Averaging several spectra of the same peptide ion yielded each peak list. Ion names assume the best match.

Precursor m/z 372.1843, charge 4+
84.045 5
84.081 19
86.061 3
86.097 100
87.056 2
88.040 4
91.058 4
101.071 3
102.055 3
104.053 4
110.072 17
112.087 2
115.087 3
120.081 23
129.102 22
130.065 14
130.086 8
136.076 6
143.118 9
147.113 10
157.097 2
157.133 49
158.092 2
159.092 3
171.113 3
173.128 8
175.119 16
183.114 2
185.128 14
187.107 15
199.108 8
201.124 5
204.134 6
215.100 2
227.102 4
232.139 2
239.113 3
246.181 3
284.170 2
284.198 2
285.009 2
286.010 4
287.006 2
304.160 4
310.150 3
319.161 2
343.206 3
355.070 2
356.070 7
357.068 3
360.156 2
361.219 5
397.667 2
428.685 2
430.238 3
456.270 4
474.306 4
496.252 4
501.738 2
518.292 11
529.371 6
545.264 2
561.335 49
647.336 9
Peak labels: imm K-NH3 at 84.081; imm L/I at 86.097; imm D at 88.040; imm M at 104.053; imm H at 110.072; imm F at 120.081; y1-H2O at 129.102; y1-NH3 at 130.086; y1 at 147.113; y2-NH3 at 187.107; y2 at 204.134; b2 at 239.113; b3 at 310.150; y3 at 319.161; b7++ at 397.667
Putative peptide: THAMTDHIIFDGK, confident, 99%
Modifications: none; Monoisotopic mass: 1484.7082 Da; From protein: Oxygen-dependent choline dehydrogenase (betA, P17444); Location: 218-230

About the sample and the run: This sample is of Escherichia coli origin. Fragmentation = HCD.